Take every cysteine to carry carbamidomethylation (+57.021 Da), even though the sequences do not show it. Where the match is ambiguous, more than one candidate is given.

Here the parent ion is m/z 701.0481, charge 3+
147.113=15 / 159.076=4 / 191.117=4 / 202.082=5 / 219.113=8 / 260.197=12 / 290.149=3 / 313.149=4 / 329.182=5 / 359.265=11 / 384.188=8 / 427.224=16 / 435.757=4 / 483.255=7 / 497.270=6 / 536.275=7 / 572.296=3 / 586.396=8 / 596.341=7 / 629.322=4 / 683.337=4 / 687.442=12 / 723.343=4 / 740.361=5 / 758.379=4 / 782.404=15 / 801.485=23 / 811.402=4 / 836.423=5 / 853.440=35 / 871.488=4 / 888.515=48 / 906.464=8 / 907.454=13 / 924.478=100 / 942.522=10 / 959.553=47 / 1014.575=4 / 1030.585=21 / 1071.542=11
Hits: {"LPTNAVGEAAFAASNTNIVIK": "almost certain"}
Modified residues: none; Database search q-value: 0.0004; From protein: Glycosyl hydrolase, BNR repeat-containing protein (Fjoh_4778, A5FAJ8); Residues: 183-203; Protein's organism: Flavobacterium johnsoniae; Measured neutral mass: 2100.122 Da; Residues the ladder does not order: L1-A5, G7-E8, N17-I18
Annotated peaks:
147.113 → y1
159.076 → int AS
191.117 → int AF-28
202.082 → int SN
219.113 → int AF
260.197 → y2
290.149 → int AAF
313.149 → int PTN
329.182 → int TNI
359.265 → y3
384.188 → int PTNA
435.757 → y8-18(2+)
483.255 → int PTNAV
497.270 → b5
586.396 → y5
596.341 → b6
687.442 → y6
782.404 → b8
801.485 → y7
836.423 → b9-17
853.440 → b9
871.488 → y8-17
888.515 → y8
906.464 → b10-18
907.454 → b10-17
924.478 → b10
942.522 → y9-17
959.553 → y9
1030.585 → y10
1071.542 → b11

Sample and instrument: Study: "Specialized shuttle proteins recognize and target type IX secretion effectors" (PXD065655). The analysed material came from Flavobacterium johnsoniae. The sample: strain: CJ1827 (streptomycin-resistant derivative of ATCC 17061); material: cell lysate; medium: Casitone Yeast Extract (CYE); extract: anti-GFP co-immunoprecipitation after DSSO cross-linking. The digestion used trypsin. Data were collected on Q Exactive Plus. The peak lists were processed by MaxQuant, which moves fragments of known charge to their 1+ m/z.